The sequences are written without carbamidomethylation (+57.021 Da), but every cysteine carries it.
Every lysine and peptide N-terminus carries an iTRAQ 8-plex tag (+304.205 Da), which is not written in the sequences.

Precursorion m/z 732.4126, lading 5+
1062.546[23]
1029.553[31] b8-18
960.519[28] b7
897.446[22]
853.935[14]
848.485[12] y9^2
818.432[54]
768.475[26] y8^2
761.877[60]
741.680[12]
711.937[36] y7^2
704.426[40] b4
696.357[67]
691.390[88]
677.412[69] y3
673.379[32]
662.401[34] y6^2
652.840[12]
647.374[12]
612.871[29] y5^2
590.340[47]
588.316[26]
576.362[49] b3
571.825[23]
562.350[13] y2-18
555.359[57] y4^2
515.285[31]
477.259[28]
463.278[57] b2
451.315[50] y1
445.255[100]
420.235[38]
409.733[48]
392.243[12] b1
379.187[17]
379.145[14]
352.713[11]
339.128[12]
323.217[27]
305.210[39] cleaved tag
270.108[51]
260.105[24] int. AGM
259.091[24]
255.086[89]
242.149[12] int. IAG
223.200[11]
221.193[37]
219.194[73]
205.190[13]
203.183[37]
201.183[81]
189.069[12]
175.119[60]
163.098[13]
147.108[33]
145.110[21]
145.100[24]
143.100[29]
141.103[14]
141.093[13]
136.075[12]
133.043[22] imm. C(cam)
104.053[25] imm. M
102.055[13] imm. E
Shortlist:
1. SALQNAASIAGMVLTTECIVVDKPEK (90%)
PTMs: only the fixed ones; Calculated monoisotopic mass: 3657.0249 Da; Mass error: +0.5 ppm; Backbone bonds with an ion: 13 of 25; Protein match: Chaperonin GroEL (groEL1, B0JUI2); Location: 502-527; Taxon: Microcystis aeruginosa

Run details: Sample source (organism): Microcystis aeruginosa. Experimental condition: strain: FACHB-905; material: cells; medium: BG-11 with varied phosphorus; time: 7 days; mixed conditions: phosphorus 5.4 mg/L (2 replicates), 0.054 mg/L (3 replicates), 0 mg/L (3 replicates); fraction: SCX fraction 10. The protein sample was treated with trypsin for digestion. Acquisition: HCD on Q Exactive HF.